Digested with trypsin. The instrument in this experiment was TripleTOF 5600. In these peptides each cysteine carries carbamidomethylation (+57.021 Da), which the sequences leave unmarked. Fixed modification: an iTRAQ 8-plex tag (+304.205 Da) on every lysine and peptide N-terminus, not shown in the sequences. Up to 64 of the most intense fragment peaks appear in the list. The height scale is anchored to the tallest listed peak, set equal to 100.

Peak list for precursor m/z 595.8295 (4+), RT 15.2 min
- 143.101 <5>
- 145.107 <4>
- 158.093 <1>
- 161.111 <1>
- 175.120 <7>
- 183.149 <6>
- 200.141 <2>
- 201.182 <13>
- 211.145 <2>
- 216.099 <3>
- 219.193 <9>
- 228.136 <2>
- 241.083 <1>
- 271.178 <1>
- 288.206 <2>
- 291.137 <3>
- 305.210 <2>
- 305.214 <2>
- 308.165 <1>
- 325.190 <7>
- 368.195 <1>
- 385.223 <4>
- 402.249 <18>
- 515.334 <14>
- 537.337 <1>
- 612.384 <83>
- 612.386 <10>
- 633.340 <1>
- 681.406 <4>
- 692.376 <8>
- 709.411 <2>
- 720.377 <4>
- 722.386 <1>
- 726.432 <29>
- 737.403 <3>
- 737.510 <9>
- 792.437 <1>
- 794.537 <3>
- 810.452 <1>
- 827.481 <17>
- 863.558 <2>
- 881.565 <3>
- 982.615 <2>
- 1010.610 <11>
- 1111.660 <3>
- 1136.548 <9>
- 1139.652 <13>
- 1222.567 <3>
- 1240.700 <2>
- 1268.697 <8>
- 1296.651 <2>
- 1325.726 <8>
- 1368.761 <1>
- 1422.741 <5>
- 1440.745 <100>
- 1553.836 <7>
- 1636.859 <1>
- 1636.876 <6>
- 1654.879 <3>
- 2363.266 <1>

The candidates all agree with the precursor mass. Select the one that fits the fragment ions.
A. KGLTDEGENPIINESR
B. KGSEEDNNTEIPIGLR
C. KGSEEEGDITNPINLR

Answer: C
Matches among the b and y ions: 3 for A, 7 for B and 17 for C.

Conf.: 99%
Explained peaks:
| m/z | ion |
|---|---|
| 158.09 | y(1)-NH3 |
| 175.12 | y(1) |
| 183.15 | internal PI-CO |
| 200.14 | internal IN-CO |
| 211.15 | internal PI |
| 216.10 | internal TN |
| 228.14 | internal IN |
| 271.18 | y(2)-NH3 |
| 288.21 | y(2) |
| 305.21 | intact tag |
| 325.19 | internal NPI |
| 385.22 | y(3)-NH3 |
| 402.25 | y(3) |
| 515.33 | y(4) |
| 612.38 | y(5) |
| 709.41 | y(6)-NH3 |
| 726.43 | y(6) |
| 737.51 | b(1) |
| 794.54 | b(2) |
| 810.45 | y(7)-NH3 |
| 827.48 | y(7) |
| 863.56 | b(3)-H2O |
| 881.57 | b(3) |
| 982.62 | a(4) |
| 1010.61 | b(4) |
| 1111.66 | a(5) |
| 1139.65 | b(5) |
| 1240.70 | a(6) |
| 1268.70 | b(6) |
| 1325.73 | b(7) |
| 1422.74 | b(8)-H2O |
| 1440.75 | b(8) |
| 1553.84 | b(9) |
| 1636.86 | b(10)-H2O |
| 1654.88 | b(10) |